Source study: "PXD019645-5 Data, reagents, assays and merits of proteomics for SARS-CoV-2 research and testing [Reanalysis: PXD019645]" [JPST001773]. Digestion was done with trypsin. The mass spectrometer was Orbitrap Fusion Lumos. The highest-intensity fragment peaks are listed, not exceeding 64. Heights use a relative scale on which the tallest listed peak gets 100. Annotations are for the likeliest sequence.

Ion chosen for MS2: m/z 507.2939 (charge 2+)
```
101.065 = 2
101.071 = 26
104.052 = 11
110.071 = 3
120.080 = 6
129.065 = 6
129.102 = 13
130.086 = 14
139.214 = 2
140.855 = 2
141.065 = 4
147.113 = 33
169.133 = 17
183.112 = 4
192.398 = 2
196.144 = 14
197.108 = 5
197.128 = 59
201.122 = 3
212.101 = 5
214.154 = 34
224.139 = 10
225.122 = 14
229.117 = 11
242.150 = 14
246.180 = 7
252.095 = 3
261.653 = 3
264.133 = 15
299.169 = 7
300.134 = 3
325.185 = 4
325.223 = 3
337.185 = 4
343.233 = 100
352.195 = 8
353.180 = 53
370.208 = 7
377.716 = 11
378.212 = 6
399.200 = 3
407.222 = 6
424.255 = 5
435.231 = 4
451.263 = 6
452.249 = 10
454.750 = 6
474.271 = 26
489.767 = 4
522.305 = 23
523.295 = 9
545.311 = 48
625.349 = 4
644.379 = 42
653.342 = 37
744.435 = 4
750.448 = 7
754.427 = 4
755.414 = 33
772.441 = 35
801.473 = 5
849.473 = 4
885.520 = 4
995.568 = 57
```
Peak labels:
y1	147.113
y2	246.180
y3	343.233
y4	474.271
y5	545.311
y6	644.379
y7	772.441
y8	885.520
b2	242.150
b3	370.208
y1-18	129.102
y1-17	130.086
y3-18	325.223
y7-17	755.414
y7-17^2	378.212
b2-18	224.139
b2-17	225.122
b3-18	352.195
b3-17	353.180
b4-18	451.263
b4-17	452.249
b5-18	522.305
b6-18	653.342
a1	101.071
a2	214.154
int PV-28	169.133
int PV	197.128
int QVA	299.169
Imm-M	104.052
What it could be: {"QLQVAMPVK": "99%"}
Chemical formula: C45H80N12O12S | Calculated mass: 1012.5739 Da | Share of listed intensity explained: 75% | Bonds covered: 8 of 8 | Neutral mass: 1012.573 Da | Order not fixed by the main ion series: none